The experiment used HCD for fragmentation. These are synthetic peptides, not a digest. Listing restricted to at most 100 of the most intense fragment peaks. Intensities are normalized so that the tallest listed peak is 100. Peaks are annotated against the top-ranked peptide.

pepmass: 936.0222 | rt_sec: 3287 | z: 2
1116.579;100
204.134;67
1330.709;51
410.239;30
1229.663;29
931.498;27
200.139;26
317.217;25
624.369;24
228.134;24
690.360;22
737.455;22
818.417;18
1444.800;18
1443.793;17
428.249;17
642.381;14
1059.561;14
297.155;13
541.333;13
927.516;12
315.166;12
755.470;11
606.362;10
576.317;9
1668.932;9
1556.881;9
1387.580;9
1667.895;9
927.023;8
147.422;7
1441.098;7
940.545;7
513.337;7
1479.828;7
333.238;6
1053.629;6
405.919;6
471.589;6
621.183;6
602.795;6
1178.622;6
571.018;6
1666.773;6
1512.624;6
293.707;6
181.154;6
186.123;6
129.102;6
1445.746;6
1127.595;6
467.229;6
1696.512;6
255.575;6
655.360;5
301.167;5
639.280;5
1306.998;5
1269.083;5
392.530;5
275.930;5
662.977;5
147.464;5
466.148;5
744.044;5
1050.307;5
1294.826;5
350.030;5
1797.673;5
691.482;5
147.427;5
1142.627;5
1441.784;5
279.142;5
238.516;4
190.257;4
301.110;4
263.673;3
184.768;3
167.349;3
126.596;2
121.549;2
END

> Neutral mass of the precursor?
It is 1870.030 Da, since (m/z − 1.00728) × 2 gives that value.

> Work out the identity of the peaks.
y2 +GK 204.134
y3 +I 317.217
y5 +C(cam)V 576.317
y6 +N 690.360
y7 +Q 818.417
y8 +L 931.498
y9 +Q 1059.561
y10 +G 1116.579
y11 +L 1229.663
y12 +T 1330.709
y13 +L 1443.793
y14 +L 1556.881
b2 +NI 228.134
b3 +S 315.166
b4 +L 428.249
b5 +L 541.333
b6 +T 642.381
b7 +L 755.470
b9 +GQ 940.545
b10 +L 1053.629
y1-H2O 129.102
y2-H2O 186.123
b3-H2O 297.155
b4-H2O 410.239
b6-H2O 624.369
b7-H2O 737.455
a2 200.139
a5 513.337
p-H2O++ 927.023
p-NH3++ 927.516
y13 isotope 1444.800

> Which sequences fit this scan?
NISLLTLGQLQNC(cam)VIGK (near certain)

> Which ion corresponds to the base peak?
m/z 1116.579 = y10; the last 10 residues (GQLQNCVIGK), charge 1+.

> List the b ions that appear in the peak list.
b2, b3, b4, b5, b6, b7, b9 and b10.

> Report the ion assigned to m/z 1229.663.
That peak, m/z 1229.663, is y11: the last 11 residues (LGQLQNCVIGK), charge 1+.